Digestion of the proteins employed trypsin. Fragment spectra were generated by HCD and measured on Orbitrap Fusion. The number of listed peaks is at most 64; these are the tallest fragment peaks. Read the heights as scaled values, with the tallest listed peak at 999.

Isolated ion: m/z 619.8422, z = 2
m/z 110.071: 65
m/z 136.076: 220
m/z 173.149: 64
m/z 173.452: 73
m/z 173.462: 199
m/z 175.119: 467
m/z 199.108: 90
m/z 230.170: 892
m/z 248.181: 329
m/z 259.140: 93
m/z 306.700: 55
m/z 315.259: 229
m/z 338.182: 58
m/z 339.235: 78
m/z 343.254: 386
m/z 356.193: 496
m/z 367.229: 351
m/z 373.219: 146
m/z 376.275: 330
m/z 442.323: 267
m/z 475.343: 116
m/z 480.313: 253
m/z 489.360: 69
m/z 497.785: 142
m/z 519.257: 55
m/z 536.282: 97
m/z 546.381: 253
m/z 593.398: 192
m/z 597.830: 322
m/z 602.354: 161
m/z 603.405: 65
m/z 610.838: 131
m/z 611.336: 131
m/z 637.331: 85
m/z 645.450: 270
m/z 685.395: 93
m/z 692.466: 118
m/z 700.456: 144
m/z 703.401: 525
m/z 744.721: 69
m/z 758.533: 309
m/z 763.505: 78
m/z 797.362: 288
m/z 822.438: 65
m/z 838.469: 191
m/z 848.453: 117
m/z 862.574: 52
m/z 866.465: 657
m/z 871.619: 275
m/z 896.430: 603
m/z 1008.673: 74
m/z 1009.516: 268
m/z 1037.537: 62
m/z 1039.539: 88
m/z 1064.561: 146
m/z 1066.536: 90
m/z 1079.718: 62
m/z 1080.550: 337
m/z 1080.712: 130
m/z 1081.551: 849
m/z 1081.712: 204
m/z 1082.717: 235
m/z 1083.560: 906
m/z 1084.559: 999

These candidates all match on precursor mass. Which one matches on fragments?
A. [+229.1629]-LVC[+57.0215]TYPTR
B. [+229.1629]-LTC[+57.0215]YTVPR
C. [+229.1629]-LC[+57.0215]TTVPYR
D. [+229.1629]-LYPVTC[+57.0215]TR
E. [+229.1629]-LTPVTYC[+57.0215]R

Chosen: A ([+229.1629]-LVC[+57.0215]TYPTR).

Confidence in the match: 0.99
Marked peaks:
imm(Y)	136.076
y1	175.119
tag ion	230.170
y2-NH3	259.140
a1	315.259
b1	343.254
y3-NH3	356.193
y3	373.219
b2	442.323
y4-NH3	519.257
y4	536.282
b3	602.354
parent-H2O 2+	610.838
parent-H2O 2+ iso1	611.336
y5	637.331
b4-H2O	685.395
b4	703.401
y6	797.362
a5	838.469
b5-H2O	848.453
b5	866.465
y7	896.430
b7	1064.561
Another precursor seems to contribute: [+229.1629]-HIIVAVK[+229.1629], charge 2, m/z 619.42; its peaks: y1 376.275, y2 475.343, b2 480.313, y3 546.381, b3 593.398, y4 645.450, b4 692.466, y5 758.533, b5 763.505, b6 862.574, y6 871.619